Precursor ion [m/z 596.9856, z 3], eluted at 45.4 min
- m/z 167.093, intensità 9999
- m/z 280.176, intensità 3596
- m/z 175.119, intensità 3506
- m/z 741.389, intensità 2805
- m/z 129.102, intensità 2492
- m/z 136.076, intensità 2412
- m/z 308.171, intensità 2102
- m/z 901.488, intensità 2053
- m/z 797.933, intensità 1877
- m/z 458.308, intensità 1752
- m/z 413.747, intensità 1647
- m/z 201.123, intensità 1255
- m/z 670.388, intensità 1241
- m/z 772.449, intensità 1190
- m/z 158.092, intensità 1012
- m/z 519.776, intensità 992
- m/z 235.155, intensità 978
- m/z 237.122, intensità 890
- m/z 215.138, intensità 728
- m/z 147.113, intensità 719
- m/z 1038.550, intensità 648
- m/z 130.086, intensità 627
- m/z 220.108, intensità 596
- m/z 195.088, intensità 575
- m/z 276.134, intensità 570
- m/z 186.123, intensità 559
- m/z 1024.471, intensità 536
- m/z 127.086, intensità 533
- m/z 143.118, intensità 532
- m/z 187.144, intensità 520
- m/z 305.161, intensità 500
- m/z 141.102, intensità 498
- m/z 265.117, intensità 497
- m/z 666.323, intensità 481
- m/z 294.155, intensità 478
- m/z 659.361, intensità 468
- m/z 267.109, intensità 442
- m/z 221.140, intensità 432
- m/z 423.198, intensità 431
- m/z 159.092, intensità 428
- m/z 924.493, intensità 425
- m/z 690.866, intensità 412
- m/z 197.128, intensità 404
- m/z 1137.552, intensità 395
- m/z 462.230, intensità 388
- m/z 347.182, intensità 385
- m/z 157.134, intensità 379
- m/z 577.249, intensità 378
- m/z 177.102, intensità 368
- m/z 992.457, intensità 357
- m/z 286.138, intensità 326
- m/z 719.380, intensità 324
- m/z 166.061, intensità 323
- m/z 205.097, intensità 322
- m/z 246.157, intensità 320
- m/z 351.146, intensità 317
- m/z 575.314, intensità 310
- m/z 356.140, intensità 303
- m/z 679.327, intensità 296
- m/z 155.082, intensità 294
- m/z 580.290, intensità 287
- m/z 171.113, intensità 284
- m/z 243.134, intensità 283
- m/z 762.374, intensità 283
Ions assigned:
175.119 y(1)
246.157 y(2)
458.308 y(4)
670.388 y(6)
413.747 y(7)^2
690.866 y(11)^2
741.389 y(12)^2
797.933 y(13)^2
308.171 b(2)
666.323 b(10)^2
158.092 y(1)-NH3
924.493 y(8)-NH3
167.093 a(1)
280.176 a(2)
187.144 IT-CO internal
197.128 IT-H2O internal
215.138 IT internal
237.122 TY-CO internal
265.117 TY internal
136.076 Y immonium
Matches:
1. H[+57.0215]ITYYLDRPDVLAR (50%)
2. [+57.0215]-HITYYLDRPDVLAR (40%)
Protein's organism: Escherichia coli; Measured neutral mass: 1787.935 Da

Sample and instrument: The origin of the sample is Escherichia coli. enzyme=trypsin. Tandem mass spectra were obtained on Q Exactive by means of HCD fragmentation.